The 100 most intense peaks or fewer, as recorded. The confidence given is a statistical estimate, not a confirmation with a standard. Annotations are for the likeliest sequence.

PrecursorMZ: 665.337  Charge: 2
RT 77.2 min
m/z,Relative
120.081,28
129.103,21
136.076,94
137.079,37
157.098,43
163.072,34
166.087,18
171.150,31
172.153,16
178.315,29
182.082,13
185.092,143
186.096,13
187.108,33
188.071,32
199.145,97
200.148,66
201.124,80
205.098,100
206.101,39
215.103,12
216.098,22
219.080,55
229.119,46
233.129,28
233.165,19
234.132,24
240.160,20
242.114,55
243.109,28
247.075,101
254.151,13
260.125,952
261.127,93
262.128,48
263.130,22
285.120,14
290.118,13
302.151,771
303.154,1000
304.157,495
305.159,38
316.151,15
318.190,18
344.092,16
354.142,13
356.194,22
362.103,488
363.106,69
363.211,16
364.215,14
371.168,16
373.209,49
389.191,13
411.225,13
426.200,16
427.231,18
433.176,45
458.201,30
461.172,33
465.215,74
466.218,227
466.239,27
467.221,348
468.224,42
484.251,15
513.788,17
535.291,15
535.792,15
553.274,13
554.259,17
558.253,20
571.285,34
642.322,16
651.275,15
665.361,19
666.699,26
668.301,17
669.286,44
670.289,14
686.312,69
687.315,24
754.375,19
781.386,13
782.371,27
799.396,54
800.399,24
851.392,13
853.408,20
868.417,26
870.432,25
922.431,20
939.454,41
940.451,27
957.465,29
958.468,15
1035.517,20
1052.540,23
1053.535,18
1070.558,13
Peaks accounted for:
163.072 y2
260.125 y3
373.209 y4
229.119 b2
316.151 b3
558.253 b5
686.312 b6
799.396 b7
870.432 b8
957.465 b9
1070.558 b10
242.114 y3-18
426.200 b4-18
668.301 b6-18
669.286 b6-17
781.386 b7-18
782.371 b7-17
853.408 b8-17
939.454 b9-18
1052.540 b10-18
201.124 a2
356.194 NQI internal
371.168 QNQ internal
427.231 NQIA internal
458.201 SQNQ internal
484.251 QNQI internal
261.127 y3 13C
670.289 b6-17 13C
687.315 b6 13C
800.399 b7 13C
940.451 b9-18 13C
958.468 b9 13C
1053.535 b10-18 13C
Plausible peptides:
1) DLSQNQIASLPSG	99%
Intensity explained: 27% | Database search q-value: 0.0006 | Termini: one end was not made by the enzyme

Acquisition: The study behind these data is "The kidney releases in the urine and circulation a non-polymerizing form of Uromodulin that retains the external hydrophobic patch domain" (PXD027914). The sample was obtained from Homo sapiens. Conditions of this sample: method: Orbitrap Fusion Lumos, chymotrypsin digest, EThcD. Cleavage enzyme: chymotrypsin. Spectra were acquired by HCD fragmentation.